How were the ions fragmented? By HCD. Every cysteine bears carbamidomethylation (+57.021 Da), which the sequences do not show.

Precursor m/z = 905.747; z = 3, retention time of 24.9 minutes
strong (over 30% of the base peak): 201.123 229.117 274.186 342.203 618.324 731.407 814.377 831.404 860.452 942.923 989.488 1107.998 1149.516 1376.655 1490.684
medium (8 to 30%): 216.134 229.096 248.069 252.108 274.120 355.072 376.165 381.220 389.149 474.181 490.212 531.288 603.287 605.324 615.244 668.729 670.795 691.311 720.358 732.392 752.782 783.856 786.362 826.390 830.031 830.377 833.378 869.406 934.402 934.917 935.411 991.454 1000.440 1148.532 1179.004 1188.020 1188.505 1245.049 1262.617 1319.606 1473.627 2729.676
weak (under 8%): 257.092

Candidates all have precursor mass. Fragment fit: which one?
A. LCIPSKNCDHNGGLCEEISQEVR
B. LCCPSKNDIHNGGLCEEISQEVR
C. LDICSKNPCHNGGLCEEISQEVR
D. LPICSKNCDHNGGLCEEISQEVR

C = LDICSKNPCHNGGLCEEISQEVR. Matches (b and y ions) = 14 for A, 14 for B, 17 for C and 13 for D.

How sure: high, 99%
Fragment ions: 1149.52 y9, 618.32 y5, 1376.66 y12, 229.12 b2, 814.38 y14^2+, 1490.68 y13, 274.19 y2, 942.92 y16^2+, 989.49 y8, 731.41 y6, 860.45 y7, 201.12 a2, 831.40 b7, 342.20 b3, 1319.61 y11, 1262.62 y10, 934.40 y16-NH3^2+, 783.86 b14^2+, 1179.00 y20-NH3^2+, 252.11 int HN, 389.15 int DIC, 376.17 int CSK, 274.12 int IC, 216.13 int SK, 531.29 y4, 248.07 int CS